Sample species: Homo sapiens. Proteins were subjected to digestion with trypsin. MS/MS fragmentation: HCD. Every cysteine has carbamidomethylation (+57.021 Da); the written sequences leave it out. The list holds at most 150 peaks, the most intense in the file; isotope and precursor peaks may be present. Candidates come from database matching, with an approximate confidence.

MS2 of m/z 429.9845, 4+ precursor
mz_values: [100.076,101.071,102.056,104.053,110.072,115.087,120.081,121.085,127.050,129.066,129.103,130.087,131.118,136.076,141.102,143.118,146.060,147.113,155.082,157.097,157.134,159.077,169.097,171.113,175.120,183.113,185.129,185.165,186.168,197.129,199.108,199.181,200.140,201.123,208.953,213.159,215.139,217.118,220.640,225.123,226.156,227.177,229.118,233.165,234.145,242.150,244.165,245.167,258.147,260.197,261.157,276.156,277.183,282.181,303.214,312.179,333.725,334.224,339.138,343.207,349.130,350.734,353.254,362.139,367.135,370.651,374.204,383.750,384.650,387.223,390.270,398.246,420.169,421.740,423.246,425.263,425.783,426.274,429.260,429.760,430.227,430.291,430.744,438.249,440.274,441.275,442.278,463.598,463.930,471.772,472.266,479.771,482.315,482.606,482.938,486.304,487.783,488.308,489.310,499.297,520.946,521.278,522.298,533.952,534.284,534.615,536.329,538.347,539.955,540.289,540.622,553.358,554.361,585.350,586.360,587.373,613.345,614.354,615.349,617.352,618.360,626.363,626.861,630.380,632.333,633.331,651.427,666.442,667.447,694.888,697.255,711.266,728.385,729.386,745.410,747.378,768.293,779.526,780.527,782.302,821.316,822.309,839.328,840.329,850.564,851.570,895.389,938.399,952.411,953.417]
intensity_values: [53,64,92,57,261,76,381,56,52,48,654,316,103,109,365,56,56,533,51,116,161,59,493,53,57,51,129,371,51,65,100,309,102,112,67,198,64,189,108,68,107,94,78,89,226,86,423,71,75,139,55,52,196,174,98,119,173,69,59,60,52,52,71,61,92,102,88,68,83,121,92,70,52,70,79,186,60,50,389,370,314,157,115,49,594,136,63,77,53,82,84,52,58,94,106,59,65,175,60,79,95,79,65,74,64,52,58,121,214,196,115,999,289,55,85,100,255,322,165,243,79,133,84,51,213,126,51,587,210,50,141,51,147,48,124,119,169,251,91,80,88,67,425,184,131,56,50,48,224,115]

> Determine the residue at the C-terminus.
Lysine, i.e. K.

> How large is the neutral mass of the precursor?
1715.909 Da, from (m/z − 1.00728) × 4.

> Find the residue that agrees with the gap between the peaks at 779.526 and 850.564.
The distance between the peaks is 71.038, which fits the residue mass of alanine (A), 71.037.

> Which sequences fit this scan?
* VGN[Deamidated]GHSNEAALILHRK [98%]

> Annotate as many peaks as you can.
| m/z | ion |
|---|---|
| 102.056 | imm. E |
| 110.072 | imm. H |
| 129.103 | a2 |
| 130.087 | y1-17 |
| 147.113 | y1 |
| 157.097 | b2 |
| 220.640 | y3^2 |
| 277.183 | y4^2 |
| 303.214 | y2 |
| 333.725 | y5^2 |
| 334.224 | y5^2 isotope |
| 367.135 | internal GN[Deamidated]GH |
| 390.270 | y6^2 |
| 423.246 | y3-17 |
| 425.783 | y7^2 |
| 440.274 | y3 |
| 441.275 | y3 isotope |
| 442.278 | y3 2nd isotope |
| 463.598 | y12^3 |
| 463.930 | y12^3 isotope |
| 482.606 | y13^3 |
| 482.938 | y13^3 isotope |
| 520.946 | y14^3 |
| 521.278 | y14^3 isotope |
| 536.329 | y4-17 |
| 539.955 | y15^3 |
| 540.289 | y15^3 isotope |
| 540.622 | y15^3 2nd isotope |
| 553.358 | y4 |
| 554.361 | y4 isotope |
| 617.352 | y11-18^2 |
| 626.363 | y11^2 |
| 626.861 | y11^2 isotope |
| 666.442 | y5 |
| 667.447 | y5 isotope |
| 694.888 | y12^2 |
| 779.526 | y6 |
| 780.527 | y6 isotope |
| 850.564 | y7 |
| 851.570 | y7 isotope |
| 938.399 | b10 |

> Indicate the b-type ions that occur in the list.
b2 and b10.

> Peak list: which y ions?
y1, y2, y3, y4, y5, y6, y7, y11, y12, y13, y14 and y15.

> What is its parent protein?
Alpha-mannosidase 2 (MAN2A1, Q16706), residues 1058 to 1073.

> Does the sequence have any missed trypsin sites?
Yes: after R15 (1 in all).